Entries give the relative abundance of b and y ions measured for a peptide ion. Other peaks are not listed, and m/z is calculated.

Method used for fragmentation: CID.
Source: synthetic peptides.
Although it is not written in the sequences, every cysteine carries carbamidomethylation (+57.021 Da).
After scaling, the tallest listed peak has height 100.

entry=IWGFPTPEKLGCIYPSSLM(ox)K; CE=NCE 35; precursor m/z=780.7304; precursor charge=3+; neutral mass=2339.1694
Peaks
300.1707: 8 "b2", 357.1921: 8 "b3", 477.7519: 4 "y8++", 504.2605: 12 "b4", 678.3491: 14 "y6",
693.8474: 2 "b12++", 702.3610: 3 "b6", 706.8674: 1 "y12++", 750.3894: 3 "b13++", 771.3887: 3 "y13++",
799.4138: 1 "b7", 819.9151: 4 "y14++", 831.9211: 7 "b14++", 841.4124: 8 "y7", 870.4390: 1 "y15++",
918.9653: 100 "y16++", 928.4564: 1 "b8", 954.4965: 2 "y8", 992.4996: 5 "y17++", 1021.0103: 44 "y18++",
1056.5513: 1 "b9", 1114.5271: 3 "y9"

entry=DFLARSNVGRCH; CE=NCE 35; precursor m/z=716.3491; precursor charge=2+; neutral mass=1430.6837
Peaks
529.2300: 2 "y4", 558.7991: 12 "b10++", 603.3250: 5 "b5", 628.2984: 5 "y5", 638.8144: 18 "b11++",
658.8356: 100 "y11++", 829.3734: 8 "y7", 903.4683: 2 "b8"

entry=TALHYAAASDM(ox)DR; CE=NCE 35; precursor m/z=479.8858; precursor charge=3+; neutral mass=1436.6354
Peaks
145.5766: 6 "y2++", 173.0921: 12 "b2", 175.1190: 5 "y1", 276.6078: 8 "y4++", 286.1761: 2 "b3",
290.1459: 9 "y2", 293.6528: 2 "b5++", 320.1238: 88 "y5++", 329.1714: 15 "b6++", 355.6423: 69 "y6++",
364.6899: 33 "b7++", 391.1609: 59 "y7++", 400.2085: 84 "b8++", 423.2350: 6 "b4", 437.1813: 21 "y3",
443.7245: 33 "b9++", 501.2380: 15 "b10++", 508.2111: 2 "y9++", 552.2083: 53 "y4", 574.7557: 5 "b11++",
576.7405: 3 "y10++", 586.2984: 3 "b5", 632.2692: 4 "b12++", 633.2826: 47 "y11++", 639.2403: 100 "y5",
657.3355: 21 "b6", 668.8011: 3 "y12++", 710.2774: 26 "y6", 728.3726: 49 "b7", 781.3145: 10 "y7",
799.4097: 37 "b8", 886.4418: 3 "b9"

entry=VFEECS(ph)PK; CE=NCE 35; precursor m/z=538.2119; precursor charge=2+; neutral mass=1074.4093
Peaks
244.1656: 4 "y2", 247.1441: 38 "b2", 376.1867: 6 "b3", 411.1639: 9 "y3", 415.1435: 3 "y6++",
488.6777: 80 "y7++", 505.2293: 13 "b4", 571.1946: 11 "y4", 665.2599: 3 "b5", 700.2372: 17 "y5",
829.2798: 100 "y6", 929.3110: 3 "b7", 976.3482: 11 "y7"

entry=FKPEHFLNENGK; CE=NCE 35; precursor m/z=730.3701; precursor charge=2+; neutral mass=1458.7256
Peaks
276.1707: 11 "b2", 318.1772: 6 "y3", 447.2198: 2 "y4", 479.7407: 15 "y8++", 502.2660: 3 "b4",
544.2620: 3 "y9++", 561.2627: 6 "y5", 592.7884: 100 "y10++", 639.3250: 5 "b5", 656.8359: 4 "y11++",
657.3173: 5 "b11++", 674.3468: 9 "y6", 786.3933: 4 "b6", 821.4152: 13 "y7", 899.4774: 4 "b7",
958.4741: 14 "y8", 1013.5203: 2 "b8", 1087.5167: 3 "y9", 1142.5629: 3 "b9", 1184.5695: 79 "y10",
1256.6058: 2 "b10"